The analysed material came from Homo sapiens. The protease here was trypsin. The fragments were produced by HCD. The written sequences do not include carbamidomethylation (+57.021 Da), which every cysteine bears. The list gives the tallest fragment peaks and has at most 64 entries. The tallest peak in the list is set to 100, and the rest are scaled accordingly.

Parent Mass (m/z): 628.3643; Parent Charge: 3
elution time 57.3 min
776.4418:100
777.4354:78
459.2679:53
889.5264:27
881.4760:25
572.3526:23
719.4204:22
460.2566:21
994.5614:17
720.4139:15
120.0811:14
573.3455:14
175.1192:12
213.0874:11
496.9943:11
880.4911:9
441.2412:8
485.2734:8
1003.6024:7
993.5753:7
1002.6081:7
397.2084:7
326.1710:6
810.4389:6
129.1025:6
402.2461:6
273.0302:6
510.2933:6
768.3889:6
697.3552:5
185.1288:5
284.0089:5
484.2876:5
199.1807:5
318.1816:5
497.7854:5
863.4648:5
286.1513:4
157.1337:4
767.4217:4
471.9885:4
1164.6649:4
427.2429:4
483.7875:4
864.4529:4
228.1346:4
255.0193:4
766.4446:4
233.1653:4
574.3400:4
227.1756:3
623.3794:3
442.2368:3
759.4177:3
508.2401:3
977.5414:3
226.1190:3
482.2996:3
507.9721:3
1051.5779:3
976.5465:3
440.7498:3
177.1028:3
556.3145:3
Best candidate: LNKQ(deam)PDIALLGFLGVQR
Probability correct: 0.80
Alternative assignments: LN(deam)KQPDIALLGFLGVQR (confidence 0.20)
Localization is not certain.
Protein match: Alsin (ALS2, Q96Q42)
Fragment annotation (best match): [(776.4418, "y7"), (459.2679, "y4"), (889.5264, "y8"), (881.4760, "b8"), (572.3526, "y5"), (719.4204, "y6"), (994.5614, "b9"), (120.0811, "imm. F"), (175.1192, "y1"), (213.0874, "internal PD"), (441.2412, "b8 2+"), (485.2734, "b4"), (1002.6081, "y9"), (397.2084, "b7-NH3 2+"), (326.1710, "internal PDI"), (810.4389, "b7"), (402.2461, "y3"), (510.2933, "internal PDIAL"), (697.3552, "b6"), (185.1288, "internal IA"), (199.1807, "internal LL-CO"), (318.1816, "internal LGF"), (497.7854, "b9 2+"), (863.4648, "b8-H2O"), (286.1513, "y2-NH3"), (157.1337, "internal IA-CO"), (1164.6649, "b11"), (864.4529, "b8-NH3"), (228.1346, "b2"), (227.1756, "internal LL"), (623.3794, "internal PDIALL"), (442.2368, "y4-NH3"), (759.4177, "y7-NH3"), (977.5414, "b9-NH3"), (976.5465, "b9-H2O")]